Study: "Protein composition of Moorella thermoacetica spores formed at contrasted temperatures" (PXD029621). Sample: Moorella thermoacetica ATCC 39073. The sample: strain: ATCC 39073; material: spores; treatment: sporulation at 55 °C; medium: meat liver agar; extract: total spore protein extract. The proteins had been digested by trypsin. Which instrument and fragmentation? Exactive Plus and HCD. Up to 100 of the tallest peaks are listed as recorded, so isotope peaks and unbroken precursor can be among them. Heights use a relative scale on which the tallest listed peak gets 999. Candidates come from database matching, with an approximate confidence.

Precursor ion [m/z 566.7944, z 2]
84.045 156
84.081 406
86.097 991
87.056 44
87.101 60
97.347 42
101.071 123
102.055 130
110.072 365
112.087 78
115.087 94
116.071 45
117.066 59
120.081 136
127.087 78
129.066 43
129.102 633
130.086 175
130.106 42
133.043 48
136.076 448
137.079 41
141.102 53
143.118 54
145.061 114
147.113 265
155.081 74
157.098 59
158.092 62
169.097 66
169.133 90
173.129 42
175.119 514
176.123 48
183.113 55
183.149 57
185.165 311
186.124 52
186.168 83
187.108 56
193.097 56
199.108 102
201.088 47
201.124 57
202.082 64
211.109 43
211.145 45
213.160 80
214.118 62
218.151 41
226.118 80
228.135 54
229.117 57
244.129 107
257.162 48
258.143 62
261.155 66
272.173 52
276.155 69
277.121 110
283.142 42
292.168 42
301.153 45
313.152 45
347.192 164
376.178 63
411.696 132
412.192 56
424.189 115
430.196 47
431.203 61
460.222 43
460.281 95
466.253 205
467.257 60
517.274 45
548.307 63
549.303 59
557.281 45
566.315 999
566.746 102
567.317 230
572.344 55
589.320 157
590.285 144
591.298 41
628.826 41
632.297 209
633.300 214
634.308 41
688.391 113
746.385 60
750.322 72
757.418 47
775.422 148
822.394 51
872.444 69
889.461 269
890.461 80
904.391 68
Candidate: SGVNSVEIAEK
Conf.: 99%
PTMs: none
Precursor error: -2.6 ppm
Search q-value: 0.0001
Observed mass: 1131.574 Da
Order taken from the database: S1-G2
Ion assignments: {"84.045": "imm E-18", "84.081": "imm K-17", "86.097": "imm L/I", "87.056": "imm N", "87.101": "imm L/I 13C", "102.055": "imm E", "117.066": "a(2)", "129.102": "y(1)-18", "130.086": "y(1)-17", "130.106": "y(1)-18 13C", "145.061": "b(2)", "147.113": "y(1)", "226.118": "b(3)-18", "244.129": "b(3)", "258.143": "y(2)-18", "276.155": "y(2)", "283.142": "internal-VNS-18", "301.153": "internal-VNS", "347.192": "y(3)", "430.196": "internal-NSVE", "460.281": "y(4)", "589.320": "y(5)", "688.391": "y(6)", "775.422": "y(7)", "872.444": "y(8)-17", "889.461": "y(8)", "890.461": "y(8) 13C"}